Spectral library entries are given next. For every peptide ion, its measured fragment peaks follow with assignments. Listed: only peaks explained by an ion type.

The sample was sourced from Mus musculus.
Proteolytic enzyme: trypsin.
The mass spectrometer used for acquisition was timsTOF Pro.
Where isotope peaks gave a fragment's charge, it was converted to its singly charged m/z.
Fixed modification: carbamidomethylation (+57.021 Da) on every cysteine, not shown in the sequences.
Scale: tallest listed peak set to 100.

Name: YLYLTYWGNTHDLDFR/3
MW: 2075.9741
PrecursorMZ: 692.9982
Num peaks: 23
249.159 28 a2
277.153 29 b2
322.186 32 y2
360.192 5 int YLT-H2O
378.200 5 int YLT
437.209 5 y3
440.216 18 b3
550.300 7 y4
553.302 5 b4
600.947 9 y14+++
665.326 8 y5
762.844 63 y12++
810.389 11 y13-H2O++
820.892 13 b13++
878.406 7 b14++
886.410 4 y7-NH3
1074.492 19 y9
1260.571 47 y10
1423.637 66 y11
1637.769 64 y13
1782.807 20 y14-H2O
1800.835 100 y14
1913.927 5 y15
Confidence: 0.99

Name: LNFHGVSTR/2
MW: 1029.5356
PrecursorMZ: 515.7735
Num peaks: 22
228.134 5 b2
276.165 2 y2
285.134 1 int FH
328.676 18 y6++
346.171 3 y3-NH3
363.197 8 y3
399.174 2 int NFH
402.211 21 y7++
462.265 10 y4
484.262 13 a4
502.264 4 y5-NH3
507.263 8 prec-NH3++
512.258 7 b4
519.287 100 y5
569.284 4 b5
639.316 10 y6-NH3
656.345 76 y6
668.345 4 b6
737.373 1 b7-H2O
803.413 45 y7
917.457 33 y8
1030.538 60 prec
Confidence: 0.99

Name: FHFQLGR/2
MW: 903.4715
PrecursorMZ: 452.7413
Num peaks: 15
257.139 3 a2
276.134 3 int FQ
285.134 14 b2
328.197 3 y3-NH3
345.225 2 y3
432.200 3 b3
455.269 2 y4-H2O
456.256 2 y4-NH3
473.282 22 y4
560.266 1 b4
603.322 1 y5-NH3
620.351 100 y5
673.347 1 b5
757.408 26 y6
904.480 4 prec
Confidence: 0.99

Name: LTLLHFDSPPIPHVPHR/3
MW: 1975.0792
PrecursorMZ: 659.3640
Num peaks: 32
235.119 1 int PH
310.211 2 b3-H2O
334.187 1 int PHV
409.229 9 y3
487.193 2 int HFDS
508.297 7 y4
550.372 2 a5
578.363 4 b5
645.356 9 y5
725.434 2 b6
742.408 53 y6
824.930 1 y14++
840.459 4 b7
855.490 2 y7
909.479 6 b8-H2O
927.491 13 b8
952.545 2 y8
1006.530 5 b9-H2O
1049.597 5 y9
1121.595 7 b10
1136.629 6 y10
1206.680 1 a11
1234.680 5 b11
1251.652 4 y11
1398.722 8 y12
1535.782 13 y13
1567.860 3 b14
1648.863 3 y14
1761.951 4 y15
1801.977 1 b16
1862.998 3 y16
1976.079 100 prec
Confidence: 0.99